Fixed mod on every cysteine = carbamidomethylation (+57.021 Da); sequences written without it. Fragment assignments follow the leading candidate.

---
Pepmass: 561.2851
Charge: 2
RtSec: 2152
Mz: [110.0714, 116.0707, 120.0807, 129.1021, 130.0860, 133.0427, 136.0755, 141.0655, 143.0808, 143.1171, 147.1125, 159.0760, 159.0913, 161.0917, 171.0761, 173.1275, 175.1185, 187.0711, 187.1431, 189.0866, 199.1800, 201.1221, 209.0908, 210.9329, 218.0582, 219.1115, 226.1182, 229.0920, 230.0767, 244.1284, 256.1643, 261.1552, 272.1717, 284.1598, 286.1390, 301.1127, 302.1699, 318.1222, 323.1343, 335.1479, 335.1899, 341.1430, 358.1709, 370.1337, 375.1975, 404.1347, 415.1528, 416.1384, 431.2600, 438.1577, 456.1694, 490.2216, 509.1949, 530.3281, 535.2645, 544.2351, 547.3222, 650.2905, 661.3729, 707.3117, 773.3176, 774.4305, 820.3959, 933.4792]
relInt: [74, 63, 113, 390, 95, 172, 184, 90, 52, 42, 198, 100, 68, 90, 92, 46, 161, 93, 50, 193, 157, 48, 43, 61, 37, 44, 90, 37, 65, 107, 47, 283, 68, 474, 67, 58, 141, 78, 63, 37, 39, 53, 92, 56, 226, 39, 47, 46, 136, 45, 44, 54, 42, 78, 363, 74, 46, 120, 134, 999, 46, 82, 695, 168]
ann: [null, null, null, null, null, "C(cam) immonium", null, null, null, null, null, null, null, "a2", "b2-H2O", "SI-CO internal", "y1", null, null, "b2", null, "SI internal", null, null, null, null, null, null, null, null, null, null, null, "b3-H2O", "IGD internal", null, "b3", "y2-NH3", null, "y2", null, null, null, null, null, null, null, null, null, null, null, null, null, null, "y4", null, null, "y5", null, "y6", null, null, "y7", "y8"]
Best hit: STIIGDSICR [0.99]
PTMs: only the fixed ones
Elemental formula: C45H80N14O17S
Mass error: +0.9 ppm
Cleavages seen: 7 of 9
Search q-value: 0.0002
From protein: arginine--tRNA ligase (LOC116289578, A0A6P8HB84)
Protein positions: 277-286
Order not fixed by the main ion series: S1-T2, S7-I8

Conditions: Sample organism: Actinia fragacea. Protease used: trypsin. Acquisition was done on Q Exactive HF.